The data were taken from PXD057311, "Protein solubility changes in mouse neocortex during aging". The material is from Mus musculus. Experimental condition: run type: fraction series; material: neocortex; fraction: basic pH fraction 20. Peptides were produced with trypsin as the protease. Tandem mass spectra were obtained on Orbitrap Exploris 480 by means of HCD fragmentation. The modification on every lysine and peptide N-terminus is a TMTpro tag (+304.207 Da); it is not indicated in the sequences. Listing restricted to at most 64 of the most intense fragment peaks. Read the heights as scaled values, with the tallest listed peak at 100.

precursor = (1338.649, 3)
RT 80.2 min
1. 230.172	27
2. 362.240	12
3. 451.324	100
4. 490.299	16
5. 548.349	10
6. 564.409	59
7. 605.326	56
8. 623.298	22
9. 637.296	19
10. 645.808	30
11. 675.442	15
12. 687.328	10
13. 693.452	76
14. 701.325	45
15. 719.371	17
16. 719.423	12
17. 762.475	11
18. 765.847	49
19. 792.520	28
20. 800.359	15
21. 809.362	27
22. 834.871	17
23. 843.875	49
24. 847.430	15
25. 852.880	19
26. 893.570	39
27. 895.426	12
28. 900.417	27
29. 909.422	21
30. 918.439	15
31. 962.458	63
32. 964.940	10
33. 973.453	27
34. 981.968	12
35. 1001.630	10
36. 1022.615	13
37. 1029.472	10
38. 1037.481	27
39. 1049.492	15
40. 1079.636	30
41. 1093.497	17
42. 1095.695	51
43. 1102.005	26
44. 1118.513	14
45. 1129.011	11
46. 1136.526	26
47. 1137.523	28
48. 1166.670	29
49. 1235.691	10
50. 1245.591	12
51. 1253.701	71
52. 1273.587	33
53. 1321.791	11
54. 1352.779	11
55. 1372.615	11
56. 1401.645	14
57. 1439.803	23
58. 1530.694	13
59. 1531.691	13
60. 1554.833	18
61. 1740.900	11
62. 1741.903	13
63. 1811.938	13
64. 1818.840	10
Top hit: GQDNQDSSHQESSLQQEAGEDSVSSGETVELK
Est. probability: 99%
PTMs: only the fixed ones
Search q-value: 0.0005
Precursor neutral mass: 4012.925 Da
Residues the ladder does not order: G19-E20
Marked peaks:
y1	451.324
y2	564.409
y3	693.452
y4	792.520
y5	893.570
y6	1022.615
y7	1079.636
y8	1166.670
y9	1253.701
y10	1352.779
y11	1439.803
y12	1554.833
y14	1740.900
y15	1811.938
b1	362.240
b2	490.299
b3	605.326
b4	719.371
b5	847.430
b6	962.458
b7	1049.492
b8	1136.526
b9	1273.587
b9++	637.296
b10	1401.645
b10++	701.325
b11	1530.694
b11++	765.847
b12++	809.362
b13++	852.880
b14++	909.422
b15++	973.453
b16++	1037.481
b17++	1102.005
b18++	1137.523
y3-H2O	675.442
y9-H2O	1235.691
b8-H2O	1118.513
b12-H2O++	800.359
b13-H2O++	843.875
b14-H2O++	900.417
b15-NH3++	964.940
b17-NH3++	1093.497
b18-NH3++	1129.011
b23-NH3++	1372.615
a9	1245.591
b11 13C	1531.691
y14 13C	1741.903